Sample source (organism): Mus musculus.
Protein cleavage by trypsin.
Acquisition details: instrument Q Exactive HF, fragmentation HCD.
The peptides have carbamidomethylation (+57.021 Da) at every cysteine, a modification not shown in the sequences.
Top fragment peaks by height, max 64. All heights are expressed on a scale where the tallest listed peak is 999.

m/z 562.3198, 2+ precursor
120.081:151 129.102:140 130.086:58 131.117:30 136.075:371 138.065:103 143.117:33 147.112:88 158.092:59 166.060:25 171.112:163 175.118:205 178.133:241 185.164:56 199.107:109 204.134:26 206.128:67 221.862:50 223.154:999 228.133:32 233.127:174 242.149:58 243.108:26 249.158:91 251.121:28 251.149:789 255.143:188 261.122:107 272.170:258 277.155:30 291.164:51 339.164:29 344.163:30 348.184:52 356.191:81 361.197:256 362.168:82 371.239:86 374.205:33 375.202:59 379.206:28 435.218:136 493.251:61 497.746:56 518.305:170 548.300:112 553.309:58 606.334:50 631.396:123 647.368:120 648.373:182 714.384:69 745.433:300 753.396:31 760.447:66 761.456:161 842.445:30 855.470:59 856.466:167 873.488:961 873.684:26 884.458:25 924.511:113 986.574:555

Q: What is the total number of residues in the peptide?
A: 9 amino acid residues.

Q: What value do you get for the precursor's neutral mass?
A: 1122.625 Da = 2 × (m/z − 1.00728).

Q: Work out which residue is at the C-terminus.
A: R (arginine).

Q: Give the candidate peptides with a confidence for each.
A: HLQNLFVPR 99%

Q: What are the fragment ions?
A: [(120.081, "imm F"), (158.092, "y1-NH3"), (175.118, "y1"), (223.154, "a2"), (228.133, "NL internal"), (242.149, "LQ internal"), (243.108, "QN internal"), (251.149, "b2"), (255.143, "y2-NH3"), (272.170, "y2"), (356.191, "LQN internal"), (361.197, "b3-H2O"), (371.239, "y3"), (375.202, "NLF internal"), (379.206, "b3"), (493.251, "b4"), (518.305, "y4"), (553.309, "p-H2O++"), (606.334, "b5"), (631.396, "y5"), (745.433, "y6"), (753.396, "b6"), (856.466, "y7-NH3"), (873.488, "y7"), (986.574, "y8")]
Another precursor seems to contribute: TPYIVLSGSGK [z=2] - y1 147.112, b2 199.107, y2 204.134, y3 291.164, y4 348.184, b3 362.168, y5 435.218, y6 548.300, y7 647.368, y8 760.447